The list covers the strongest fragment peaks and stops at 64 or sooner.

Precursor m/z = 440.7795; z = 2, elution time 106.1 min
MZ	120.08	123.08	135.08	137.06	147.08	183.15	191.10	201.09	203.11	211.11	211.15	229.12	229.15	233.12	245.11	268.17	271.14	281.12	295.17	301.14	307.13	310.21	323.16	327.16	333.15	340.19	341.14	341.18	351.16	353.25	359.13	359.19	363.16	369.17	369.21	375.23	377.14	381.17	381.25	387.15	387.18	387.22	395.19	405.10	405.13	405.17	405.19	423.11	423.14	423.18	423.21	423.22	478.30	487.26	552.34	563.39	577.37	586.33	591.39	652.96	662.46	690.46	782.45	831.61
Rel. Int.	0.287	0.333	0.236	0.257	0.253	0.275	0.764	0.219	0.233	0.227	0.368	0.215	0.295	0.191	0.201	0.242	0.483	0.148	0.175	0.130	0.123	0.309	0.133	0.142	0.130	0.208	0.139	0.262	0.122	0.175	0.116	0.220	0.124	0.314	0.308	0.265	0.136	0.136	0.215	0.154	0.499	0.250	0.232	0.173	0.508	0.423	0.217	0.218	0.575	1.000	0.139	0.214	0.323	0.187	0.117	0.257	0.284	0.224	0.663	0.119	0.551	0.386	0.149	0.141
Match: LPGLPLVTA (95%)
PTMs: none
Molecular formula: C42H73N9O11
Precursor error: +1.7 ppm
Explained intensity: 25%
Bond coverage: 6 of 8
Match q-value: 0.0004
Source protein: Protein SON (SON, P18583)
Taxon: Homo sapiens
Stretches of unproven order: L1-P2, T8-A9
Peak identities:
- 191.10: y2
- 211.15: b2
- 268.17: b3
- 381.25: b4
- 478.30: b5
- 591.39: b6
- 690.46: b7
- 183.15: a2
- 353.25: a4
- 563.39: a6
- 662.46: a7

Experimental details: Sample: Homo sapiens. Sample details: material: primary tumor tissue (large intestine); clinical group: mucinous adenocarcinoma; extract: HLA class I peptides (W6/32 immunoprecipitation). The spectra come from peptides that were not subjected to protease digestion. The instrument used was Orbitrap Ascend.